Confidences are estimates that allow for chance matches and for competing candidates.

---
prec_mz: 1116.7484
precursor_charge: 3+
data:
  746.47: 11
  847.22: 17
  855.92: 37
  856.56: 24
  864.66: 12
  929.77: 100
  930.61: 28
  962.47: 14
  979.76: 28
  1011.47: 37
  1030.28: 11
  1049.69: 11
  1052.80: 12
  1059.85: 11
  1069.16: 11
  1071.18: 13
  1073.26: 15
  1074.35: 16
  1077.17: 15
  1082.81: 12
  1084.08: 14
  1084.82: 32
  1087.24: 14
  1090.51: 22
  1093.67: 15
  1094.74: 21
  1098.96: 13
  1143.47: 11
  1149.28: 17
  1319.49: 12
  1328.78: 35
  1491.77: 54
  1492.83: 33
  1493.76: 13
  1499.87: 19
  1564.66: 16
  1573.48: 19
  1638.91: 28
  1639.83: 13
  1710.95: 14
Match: HGGGDSGDDGGDDDAYFGDGDEEEDGGNDGLFGK 0.60
Measured neutral mass: 3347.223 Da
Fragment ions:
  864.66 y9
  979.76 y10 +D
  1710.95 y17
  855.92 y17^2
  929.77 y18^2 +F
  1328.78 b15
  1491.77 b16 +Y
  746.47 b16^2
  1638.91 b17 +F
  1499.87 b31^2
  1573.48 b32^2 +F
  847.22 y17-H2O^2
  1492.83 b16 isotope
  1639.83 b17 isotope

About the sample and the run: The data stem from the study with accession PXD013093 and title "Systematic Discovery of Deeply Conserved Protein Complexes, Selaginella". The material is from Selaginella moellendorffii. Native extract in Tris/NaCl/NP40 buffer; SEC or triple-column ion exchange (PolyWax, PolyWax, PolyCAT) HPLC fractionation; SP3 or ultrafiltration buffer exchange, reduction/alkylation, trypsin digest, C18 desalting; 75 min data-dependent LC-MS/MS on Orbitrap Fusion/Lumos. Sample conditions: run type: fraction series; material: green tissue; extract: native protein extract, size exclusion chromatography; fraction: SEC fraction 05. enzyme=trypsin. The instrument was Orbitrap Fusion Lumos. Fragment tolerance: 0.5 m/z.